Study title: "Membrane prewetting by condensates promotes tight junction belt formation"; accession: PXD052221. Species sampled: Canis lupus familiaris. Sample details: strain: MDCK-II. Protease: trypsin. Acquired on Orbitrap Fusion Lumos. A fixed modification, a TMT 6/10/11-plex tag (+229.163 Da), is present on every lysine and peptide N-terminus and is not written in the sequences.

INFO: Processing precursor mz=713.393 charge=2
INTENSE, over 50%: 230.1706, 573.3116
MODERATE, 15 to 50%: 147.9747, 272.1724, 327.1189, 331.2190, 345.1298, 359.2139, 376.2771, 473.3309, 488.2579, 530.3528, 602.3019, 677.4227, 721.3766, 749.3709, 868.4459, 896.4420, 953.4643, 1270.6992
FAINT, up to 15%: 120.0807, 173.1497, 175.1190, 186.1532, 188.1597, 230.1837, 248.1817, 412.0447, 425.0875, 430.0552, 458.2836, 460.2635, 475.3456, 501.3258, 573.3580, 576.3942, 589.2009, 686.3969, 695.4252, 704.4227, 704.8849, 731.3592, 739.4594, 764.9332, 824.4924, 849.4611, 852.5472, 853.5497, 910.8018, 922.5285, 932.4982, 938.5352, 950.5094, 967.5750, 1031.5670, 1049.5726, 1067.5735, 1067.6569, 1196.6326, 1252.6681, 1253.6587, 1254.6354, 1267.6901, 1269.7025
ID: EENFFGPK (0.99)
PTMs: only the fixed ones
Theoretical neutral mass: 1424.7706 Da
Share of listed intensity explained: 56%
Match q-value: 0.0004
Taxon: Canis lupus
Observed mass: 1424.771 Da
Residues the ladder does not order: none
Fragment matches:
ion	m/z
tag ion	230.1706
b1	359.2139
y1	376.2771
y3	530.3528
b4	749.3709
y2	473.3309
b5	896.4420
b3	602.3019
a4	721.3766
a1	331.2190
y4	677.4227
b6	953.4643
b2	488.2579
a5	868.4459
y6	938.5352
p-NH3++	704.8849
y5	824.4924
a2	460.2635
immonium F	120.0807
y7-H2O	1049.5726
y7	1067.5735
b4-H2O	731.3592